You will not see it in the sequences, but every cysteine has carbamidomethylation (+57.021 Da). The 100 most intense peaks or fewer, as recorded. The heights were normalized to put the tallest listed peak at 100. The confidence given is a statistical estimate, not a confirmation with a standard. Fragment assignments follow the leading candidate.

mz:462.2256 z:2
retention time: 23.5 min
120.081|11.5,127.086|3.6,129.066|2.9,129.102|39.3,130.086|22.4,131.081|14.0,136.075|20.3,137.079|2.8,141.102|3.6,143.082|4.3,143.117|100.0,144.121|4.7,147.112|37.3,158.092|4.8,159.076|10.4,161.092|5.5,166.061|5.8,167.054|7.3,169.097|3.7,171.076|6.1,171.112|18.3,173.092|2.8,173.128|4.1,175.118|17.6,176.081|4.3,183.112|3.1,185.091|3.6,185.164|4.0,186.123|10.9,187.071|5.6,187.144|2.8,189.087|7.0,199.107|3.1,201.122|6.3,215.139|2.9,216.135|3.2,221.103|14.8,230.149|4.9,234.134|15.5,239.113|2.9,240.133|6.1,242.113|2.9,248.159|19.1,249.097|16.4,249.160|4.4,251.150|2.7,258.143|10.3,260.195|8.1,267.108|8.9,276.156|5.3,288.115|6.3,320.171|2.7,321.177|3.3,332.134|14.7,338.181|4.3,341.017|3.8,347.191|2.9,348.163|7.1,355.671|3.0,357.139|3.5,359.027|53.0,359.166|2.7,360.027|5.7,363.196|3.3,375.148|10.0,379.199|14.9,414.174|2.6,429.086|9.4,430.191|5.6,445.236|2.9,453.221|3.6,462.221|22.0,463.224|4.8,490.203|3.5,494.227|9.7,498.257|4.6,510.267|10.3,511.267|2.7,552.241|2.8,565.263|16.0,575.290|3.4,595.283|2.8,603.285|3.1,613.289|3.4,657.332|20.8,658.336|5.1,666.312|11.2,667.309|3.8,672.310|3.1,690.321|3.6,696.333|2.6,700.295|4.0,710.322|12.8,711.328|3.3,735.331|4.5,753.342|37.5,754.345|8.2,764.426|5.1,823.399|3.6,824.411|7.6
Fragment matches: y1-H2O at 129.102, y1-NH3 at 130.086, a2 at 143.117, a2 M+1 at 144.121, y1 at 147.112, b2 at 171.112, a3 at 230.149, b3-H2O at 240.133, y2 at 248.159, y2 M+1 at 249.160, b3 at 258.143, int. STAD at 375.148, y3 at 379.199, prec-H2O(2+) at 453.221, y4 at 494.227, y5 at 565.263, y6 at 666.312, y6 M+1 at 667.309, y7-H2O at 735.331, y7 at 753.342, y7 M+1 at 754.345
Candidate: GLSTADMTK (99%)
PTMs: none
Elemental formula: C37H66N10O15S
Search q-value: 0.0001
Measured neutral mass: 922.437 Da

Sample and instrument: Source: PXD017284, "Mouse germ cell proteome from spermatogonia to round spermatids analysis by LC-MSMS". The biological source of the sample is Mus musculus. The sample: material: male germ cells; fraction: fraction 1. The digestion used trypsin. The instrument in this experiment was Q Exactive HF; ions were fragmented by HCD.